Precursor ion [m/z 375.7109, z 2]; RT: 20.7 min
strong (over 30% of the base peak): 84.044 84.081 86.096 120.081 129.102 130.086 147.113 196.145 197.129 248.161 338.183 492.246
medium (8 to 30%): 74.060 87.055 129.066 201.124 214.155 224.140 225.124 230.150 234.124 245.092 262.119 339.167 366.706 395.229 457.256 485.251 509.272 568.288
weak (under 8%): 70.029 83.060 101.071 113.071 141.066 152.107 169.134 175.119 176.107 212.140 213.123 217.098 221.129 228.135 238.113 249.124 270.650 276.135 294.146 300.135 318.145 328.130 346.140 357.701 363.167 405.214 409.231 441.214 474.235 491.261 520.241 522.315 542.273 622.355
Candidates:
* AGLNFTK [99%]
Mods: none
Elemental formula: C34H55N9O10
Theoretical neutral mass: 749.4072 Da
Mass error: +0.1 ppm
Bonds covered: 5 of 6
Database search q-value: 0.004
Measured neutral mass: 749.407 Da
Matched peaks: T immonium = 74.060 | K-NH3 immonium = 84.081 | L/I immonium = 86.096 | N immonium = 87.055 | a(2) = 101.071 | F immonium = 120.081 | b(2) = 129.066 | y(1)-H2O = 129.102 | y(1)-NH3 = 130.086 | y(1) = 147.113 | a(3) = 214.155 | int. FT-CO = 221.129 | b(3)-H2O = 224.140 | int. LN = 228.135 | y(2)-H2O = 230.150 | int. NF-CO = 234.124 | y(2) = 248.161 | int. FT = 249.124 | int. NF = 262.119 | b(4)-H2O = 338.183 | b(4)-NH3 = 339.167 | int. NFT = 363.167 | precursor-H2O++ = 366.706 | y(3) = 395.229 | b(5)-H2O = 485.251 | y(4)-H2O = 491.261 | y(4)-NH3 = 492.246 | y(4) = 509.272 | y(5) = 622.355

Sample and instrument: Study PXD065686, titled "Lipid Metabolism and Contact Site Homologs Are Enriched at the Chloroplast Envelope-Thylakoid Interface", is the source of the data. Sample from Lathyrus oleraceus. Sample conditions: material: chloroplast membrane fraction; extract: sucrose gradient membrane fraction, in-gel tryptic digest. The proteins had been digested by trypsin. Spectrometer: Orbitrap Eclipse.